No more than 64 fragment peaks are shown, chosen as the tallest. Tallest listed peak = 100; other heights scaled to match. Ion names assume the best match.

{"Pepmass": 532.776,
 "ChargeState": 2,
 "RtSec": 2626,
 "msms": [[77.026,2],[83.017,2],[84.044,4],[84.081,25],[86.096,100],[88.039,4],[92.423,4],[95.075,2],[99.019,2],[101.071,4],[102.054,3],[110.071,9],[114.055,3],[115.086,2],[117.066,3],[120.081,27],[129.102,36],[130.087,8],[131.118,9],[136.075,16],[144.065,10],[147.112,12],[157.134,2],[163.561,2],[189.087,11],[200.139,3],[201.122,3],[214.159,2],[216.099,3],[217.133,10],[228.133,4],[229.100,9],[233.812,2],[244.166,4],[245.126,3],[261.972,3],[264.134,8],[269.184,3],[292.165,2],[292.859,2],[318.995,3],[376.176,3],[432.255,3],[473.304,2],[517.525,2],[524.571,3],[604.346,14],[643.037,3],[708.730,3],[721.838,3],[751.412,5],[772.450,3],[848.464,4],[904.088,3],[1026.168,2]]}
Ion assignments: 147.112 = y1; 473.304 = y4; 604.346 = y5; 751.412 = y6; 848.464 = y7; 129.102 = y1-H2O; 130.087 = y1-NH3; 88.039 = a1; 189.087 = a2; 84.044 = imm Q-NH3; 84.081 = imm K-NH3; 101.071 = imm Q; 120.081 = imm F
Rank 1: DTPFMVQVK (0.99)
PTMs: none
Explained intensity: 37%
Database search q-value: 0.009
Protein match: CAG pathogenicity island protein 12 (cagT, P97245)
Precursor neutral mass: 1063.537 Da
Residues the ladder does not order: D1-T2, V6-V8

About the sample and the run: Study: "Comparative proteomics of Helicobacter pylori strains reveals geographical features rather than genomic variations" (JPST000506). Conditions of this sample: organism: Helicobacter pylori. Digestion: trypsin.